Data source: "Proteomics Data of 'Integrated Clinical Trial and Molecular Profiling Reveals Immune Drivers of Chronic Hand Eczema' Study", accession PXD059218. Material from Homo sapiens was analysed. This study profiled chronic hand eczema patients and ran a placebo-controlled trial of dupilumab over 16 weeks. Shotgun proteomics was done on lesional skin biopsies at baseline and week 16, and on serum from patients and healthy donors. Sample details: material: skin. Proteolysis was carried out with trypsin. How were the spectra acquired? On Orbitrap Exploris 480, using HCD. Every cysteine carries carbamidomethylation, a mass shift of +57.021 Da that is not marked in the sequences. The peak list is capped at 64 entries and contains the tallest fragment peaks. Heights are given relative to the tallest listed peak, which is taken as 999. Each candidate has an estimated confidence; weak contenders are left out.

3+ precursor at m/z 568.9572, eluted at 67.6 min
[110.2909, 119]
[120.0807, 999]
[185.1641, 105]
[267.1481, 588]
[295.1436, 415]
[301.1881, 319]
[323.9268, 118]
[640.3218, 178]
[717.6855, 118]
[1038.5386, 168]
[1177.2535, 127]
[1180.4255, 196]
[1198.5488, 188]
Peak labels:
imm F 120.0807
a2 267.1481
b2 295.1436
y3 301.1881
y6 640.3218
y10 1038.5386
Sequences that fit:
  FFVLCGDLIHAMPGK (0.90)
Formula: C79H121N19O19S2 | Monoisotopic mass: 1703.8528 Da | Matched intensity: 73% | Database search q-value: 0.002 | Protein match: Serine/threonine-protein phosphatase CPPED1 (CPPED1, Q9BRF8) | Protein positions: 84-98 | Organism: Homo sapiens | Measured neutral mass: 1703.850 Da